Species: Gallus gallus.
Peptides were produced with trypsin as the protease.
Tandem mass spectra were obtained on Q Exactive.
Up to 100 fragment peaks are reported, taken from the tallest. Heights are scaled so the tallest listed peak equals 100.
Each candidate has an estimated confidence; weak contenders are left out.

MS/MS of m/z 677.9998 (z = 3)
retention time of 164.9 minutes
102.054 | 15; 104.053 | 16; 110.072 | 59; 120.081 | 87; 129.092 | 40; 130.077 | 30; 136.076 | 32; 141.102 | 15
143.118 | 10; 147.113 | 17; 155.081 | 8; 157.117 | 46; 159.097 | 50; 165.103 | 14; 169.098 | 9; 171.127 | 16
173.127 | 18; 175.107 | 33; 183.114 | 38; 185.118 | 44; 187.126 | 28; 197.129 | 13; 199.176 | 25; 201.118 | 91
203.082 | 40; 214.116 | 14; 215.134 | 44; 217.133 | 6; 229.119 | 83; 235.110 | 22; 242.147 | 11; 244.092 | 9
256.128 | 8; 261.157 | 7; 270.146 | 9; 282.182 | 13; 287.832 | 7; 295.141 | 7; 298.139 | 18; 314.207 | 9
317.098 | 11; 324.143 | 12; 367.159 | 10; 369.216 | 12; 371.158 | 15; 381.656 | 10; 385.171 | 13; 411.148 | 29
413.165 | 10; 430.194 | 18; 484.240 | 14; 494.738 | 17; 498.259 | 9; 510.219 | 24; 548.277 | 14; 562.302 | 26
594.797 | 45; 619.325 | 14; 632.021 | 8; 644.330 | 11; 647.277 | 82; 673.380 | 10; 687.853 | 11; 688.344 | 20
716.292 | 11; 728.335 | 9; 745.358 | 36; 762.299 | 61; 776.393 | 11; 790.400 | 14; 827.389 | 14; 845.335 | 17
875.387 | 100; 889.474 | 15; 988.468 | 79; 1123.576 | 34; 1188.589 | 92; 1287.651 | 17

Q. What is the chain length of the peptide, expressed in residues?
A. Its length is 18 residues.

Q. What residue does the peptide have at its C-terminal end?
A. Arginine [R].

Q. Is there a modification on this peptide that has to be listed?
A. Yes, as follows: methylthio (MMTS) blocking on C16.

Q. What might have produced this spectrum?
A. LDSNLDSVSLLIDHVC[Methylthio]SR
Certainty: 99%
Next best: -

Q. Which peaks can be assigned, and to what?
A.
m/z 110.072: imm. H
m/z 229.119: b2+
m/z 298.139: b3-H2O+
m/z 314.207: internal SLL
m/z 324.143: y5++
m/z 381.656: y6++
m/z 411.148: y3+
m/z 413.165: b4-NH3+
m/z 430.194: b4+
m/z 494.738: y8++
m/z 510.219: y4+
m/z 594.797: y10++
m/z 644.330: y11++
m/z 647.277: y5+
m/z 687.853: y12++
m/z 745.358: y13++
m/z 762.299: y6+
m/z 827.389: b8-NH3+
m/z 875.387: y7+
m/z 988.468: y8+
m/z 1188.589: y10+
m/z 1287.651: y11+

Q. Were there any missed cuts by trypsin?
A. None.

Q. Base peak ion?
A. At m/z 875.387 the ion is y7+, which denotes the last 7 residues (IDHVCSR), charge 1+.

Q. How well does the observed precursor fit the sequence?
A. Since the calculated m/z is 677.9994, the error works out to +0.5 ppm.